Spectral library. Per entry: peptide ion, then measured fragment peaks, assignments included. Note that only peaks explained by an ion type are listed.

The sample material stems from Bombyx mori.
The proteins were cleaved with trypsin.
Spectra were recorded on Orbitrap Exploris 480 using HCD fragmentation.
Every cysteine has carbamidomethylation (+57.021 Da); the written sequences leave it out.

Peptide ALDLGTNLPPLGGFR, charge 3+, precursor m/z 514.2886
	157.13 : 48 [a2]
	158.09 : 4 [y1-NH3]
	171.11 : 4 [internal LG]
	175.12 : 12 [y1]
	183.15 : 9 [internal LP-CO]
	185.13 : 20 [b2]
	201.12 : 18 [internal LD-CO]
	211.14 : 5 [internal LP]
	216.10 : 4 [internal TN]
	228.13 : 4 [internal NL]
	229.12 : 13 [internal LD]
	255.11 : 7 [internal GTN-H2O]
	273.12 : 7 [internal GTN]
	286.14 : 5 [internal DLG]
	300.16 : 25 [b3]
	323.69 : 20 [y6++]
	372.21 : 46 [y7++]
	386.20 : 7 [internal LGTN]
	436.23 : 23 [y4]
	549.31 : 17 [y5]
	553.30 : 6 [b6-H2O]
	629.34 : 7 [y6-NH3]
	646.37 : 92 [y6]
	667.34 : 7 [b7-H2O]
	685.35 : 8 [b7]
	726.40 : 9 [y7-NH3]
	743.42 : 100 [y7]
	798.44 : 10 [b8]
	856.51 : 6 [y8]
	970.55 : 6 [y9]
Match probability: 99%

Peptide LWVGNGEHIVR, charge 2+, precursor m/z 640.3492
	159.09 : 18 [W immonium]
	175.12 : 12 [y1]
	258.16 : 14 [internal WV-CO]
	272.18 : 49 [a2]
	274.19 : 9 [y2]
	286.15 : 3 [internal WV]
	300.17 : 71 [b2]
	387.27 : 5 [y3]
	399.24 : 2 [b3]
	412.72 : 2 [y7++]
	441.23 : 5 [y8++]
	490.77 : 8 [y9++]
	524.33 : 9 [y4]
	575.29 : 6 [y10-NH3++]
	583.81 : 3 [y10++]
	692.39 : 2 [y6-H2O]
	824.44 : 10 [y7]
	863.45 : 2 [y8-H2O]
	864.44 : 5 [y8-NH3]
	881.46 : 92 [y8]
	893.43 : 2 [b8]
	962.51 : 3 [y9-H2O]
	963.51 : 5 [y9-NH3]
	980.53 : 100 [y9]
	1166.61 : 5 [y10]
Match probability: 99%